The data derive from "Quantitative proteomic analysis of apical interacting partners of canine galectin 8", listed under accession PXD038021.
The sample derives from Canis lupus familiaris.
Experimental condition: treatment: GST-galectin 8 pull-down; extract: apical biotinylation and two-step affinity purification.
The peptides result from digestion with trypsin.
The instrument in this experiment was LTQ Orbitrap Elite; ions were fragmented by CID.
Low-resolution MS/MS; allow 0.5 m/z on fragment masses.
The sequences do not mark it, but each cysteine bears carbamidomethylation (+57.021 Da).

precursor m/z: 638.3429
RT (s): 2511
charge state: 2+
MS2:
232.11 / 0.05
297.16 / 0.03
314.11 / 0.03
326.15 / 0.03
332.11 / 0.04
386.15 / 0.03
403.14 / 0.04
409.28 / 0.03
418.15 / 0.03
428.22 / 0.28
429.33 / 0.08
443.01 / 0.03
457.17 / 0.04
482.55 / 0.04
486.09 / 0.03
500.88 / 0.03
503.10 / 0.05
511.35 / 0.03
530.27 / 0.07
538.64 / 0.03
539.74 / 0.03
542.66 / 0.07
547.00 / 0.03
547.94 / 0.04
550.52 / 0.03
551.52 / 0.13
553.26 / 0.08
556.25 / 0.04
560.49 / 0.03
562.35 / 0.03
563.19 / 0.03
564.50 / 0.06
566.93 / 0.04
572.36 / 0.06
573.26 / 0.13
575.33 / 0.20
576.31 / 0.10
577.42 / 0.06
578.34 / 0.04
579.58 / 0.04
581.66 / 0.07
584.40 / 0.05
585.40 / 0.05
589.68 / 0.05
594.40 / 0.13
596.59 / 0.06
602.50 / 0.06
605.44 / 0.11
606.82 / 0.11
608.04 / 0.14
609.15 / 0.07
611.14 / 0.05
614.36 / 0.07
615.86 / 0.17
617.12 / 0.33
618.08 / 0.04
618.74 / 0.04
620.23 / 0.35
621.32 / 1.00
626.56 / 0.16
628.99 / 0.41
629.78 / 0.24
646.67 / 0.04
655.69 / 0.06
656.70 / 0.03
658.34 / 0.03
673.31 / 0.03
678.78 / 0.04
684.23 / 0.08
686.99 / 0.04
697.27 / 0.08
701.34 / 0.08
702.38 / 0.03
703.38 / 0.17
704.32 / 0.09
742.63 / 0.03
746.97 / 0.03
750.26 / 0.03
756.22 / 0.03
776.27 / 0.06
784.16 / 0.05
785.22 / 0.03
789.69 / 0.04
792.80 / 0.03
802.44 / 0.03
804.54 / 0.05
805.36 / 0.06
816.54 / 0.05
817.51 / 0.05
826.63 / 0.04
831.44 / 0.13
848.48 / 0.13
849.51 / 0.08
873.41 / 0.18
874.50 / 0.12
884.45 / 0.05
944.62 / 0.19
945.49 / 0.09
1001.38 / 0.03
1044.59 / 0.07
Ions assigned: y2 232.11; b3 332.11; b4-NH3 386.15; b4 403.14; y4 428.22; y4 13C 429.33; y10++ or b11++ 551.52; b6-NH3 556.25; b6 573.26; y5 575.33; prec-H2O++ 628.99; b7 701.34; b7 13C 702.38; y6 703.38; y6 13C 704.32; y7 816.54; b8-NH3 831.44; b8 848.48; b8 13C 849.51; y8 873.41; y8 13C 874.50; y9 944.62; b9 945.49; b10 1044.59
Proposed peptide: SSR(+0.98)AGLQFPVGR
Estimated confidence: low
Neutral mass: 1274.671 Da